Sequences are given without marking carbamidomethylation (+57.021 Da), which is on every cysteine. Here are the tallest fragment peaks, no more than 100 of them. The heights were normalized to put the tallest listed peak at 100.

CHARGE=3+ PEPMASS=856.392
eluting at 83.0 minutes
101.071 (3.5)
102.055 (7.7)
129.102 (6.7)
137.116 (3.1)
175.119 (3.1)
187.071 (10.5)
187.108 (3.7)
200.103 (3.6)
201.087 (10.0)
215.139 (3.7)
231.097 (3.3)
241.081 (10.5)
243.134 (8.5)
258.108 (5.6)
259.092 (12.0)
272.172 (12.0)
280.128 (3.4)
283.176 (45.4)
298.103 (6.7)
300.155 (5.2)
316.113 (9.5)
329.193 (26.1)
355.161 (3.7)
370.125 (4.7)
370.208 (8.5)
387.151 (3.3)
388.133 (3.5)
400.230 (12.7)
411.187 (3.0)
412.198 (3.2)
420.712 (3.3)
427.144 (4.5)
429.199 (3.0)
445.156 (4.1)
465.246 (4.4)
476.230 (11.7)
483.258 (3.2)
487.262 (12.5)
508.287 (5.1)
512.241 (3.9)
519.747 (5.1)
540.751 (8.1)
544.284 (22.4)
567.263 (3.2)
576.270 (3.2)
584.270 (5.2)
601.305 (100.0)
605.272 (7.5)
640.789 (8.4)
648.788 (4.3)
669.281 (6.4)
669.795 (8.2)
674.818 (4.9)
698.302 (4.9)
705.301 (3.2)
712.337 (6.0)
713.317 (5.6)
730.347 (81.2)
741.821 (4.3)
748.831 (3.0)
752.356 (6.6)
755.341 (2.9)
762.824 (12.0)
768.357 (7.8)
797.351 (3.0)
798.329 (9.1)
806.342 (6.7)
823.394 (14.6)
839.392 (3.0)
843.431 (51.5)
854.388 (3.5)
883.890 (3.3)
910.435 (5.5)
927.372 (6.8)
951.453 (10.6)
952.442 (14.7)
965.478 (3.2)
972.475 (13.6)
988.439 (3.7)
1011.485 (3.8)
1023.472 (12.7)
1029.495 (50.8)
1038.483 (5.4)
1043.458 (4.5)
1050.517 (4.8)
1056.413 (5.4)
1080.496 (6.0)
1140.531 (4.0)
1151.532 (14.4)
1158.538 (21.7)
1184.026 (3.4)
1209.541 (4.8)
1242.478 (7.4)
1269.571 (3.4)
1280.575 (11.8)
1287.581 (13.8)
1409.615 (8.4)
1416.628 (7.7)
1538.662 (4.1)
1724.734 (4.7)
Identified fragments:
175.119 y1+
272.172 y2+
329.193 y3+
400.230 y4+
487.262 y5+
544.284 y6+
601.305 y7+
730.347 y8+
843.431 y9+
972.475 y10+
1029.495 y11+
1158.538 y12+
1287.581 y13+
1416.628 y14+
201.087 b2+
355.161 b4+
483.258 b5+
823.394 b9+
412.198 b9++
952.442 b10+
1023.472 b11+
512.241 b11++
1151.532 b12+
576.270 b12++
1280.575 b13+
640.789 b13++
1409.615 b14+
1538.662 b15+
1724.734 b17+
712.337 y8-H2O+
713.317 y8-NH3+
1011.485 y11-H2O+
1140.531 y12-H2O+
1269.571 y13-H2O+
280.128 b3-H2O+
465.246 b5-H2O+
567.263 b12-H2O++
187.071 int AD
200.103 int AQ
215.139 int EL-CO
231.097 int EE-CO
241.081 int EE-H2O
243.134 int EL
258.108 int QE
259.092 int EE
283.176 int PGK
298.103 int ADE-H2O
300.155 int GEL
316.113 int ADE
370.125 int EEE-H2O
370.208 int SPGK
387.151 int QEE
388.133 int EEE
429.199 int EGEL
445.156 int EEEG
508.287 int PGKPGA
101.071 Q immonium
102.055 E immonium
Assignment: [Acetyl]-ASPGKPGADEAQEEEGELEGGSAGPR
Match probability: 0.98
Other candidates: none close
Molecular formula: C104H163N31O45 | Monoisotopic mass: 2566.1419 Da | Explained intensity: 77% | Bond coverage: 20 of 25 | Measured neutral mass: 2566.154 Da

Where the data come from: Origin (species): Homo sapiens. FFPE tissue protein extraction, FASP digestion, SAX fractionation into 6 fractions, super-SILAC heavy-labelled spike-in standard; LC-MS/MS on Q Exactive. Sample details: material: prostate tissue, FFPE radical prostatectomy; extract: whole cell protein extract, FASP digest; method: super-SILAC spike-in, SAX fractionation, Q Exactive. Digestion protease: trypsin. MS/MS fragmentation: HCD.